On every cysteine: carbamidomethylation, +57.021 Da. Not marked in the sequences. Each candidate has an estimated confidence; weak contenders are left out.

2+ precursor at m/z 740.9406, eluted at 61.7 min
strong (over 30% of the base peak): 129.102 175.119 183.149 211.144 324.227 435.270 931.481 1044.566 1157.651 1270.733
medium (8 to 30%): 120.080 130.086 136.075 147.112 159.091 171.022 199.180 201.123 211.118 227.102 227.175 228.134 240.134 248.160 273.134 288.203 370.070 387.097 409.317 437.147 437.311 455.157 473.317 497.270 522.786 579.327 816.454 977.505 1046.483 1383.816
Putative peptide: PLILIDEVDKIGR 99%
Mods: none; Elemental formula: C67H117N17O20; Precursor neutral mass: 1479.867 Da; Order not fixed by the main ion series: E7-D9, K10-G12
Peak identities:
175.119,y1
183.149,a2
199.180,int(LI-CO)
211.144,b2
227.175,int(LI)
324.227,b3
409.317,a4
437.311,b4
473.317,y4
522.786,y9++
579.327,y10++
816.454,y7
931.481,y8
1044.566,y9
1157.651,y10
1270.733,y11
1383.816,y12

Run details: The sample is from Homo sapiens. Experimental condition: clinical group: histologically normal; time: fetal; material: testis; extract: basic reversed-phase peptide fractionation; method: basic reversed-phase fractionation, LTQ Orbitrap Elite; fraction: 09. Fragmentation technique: HCD.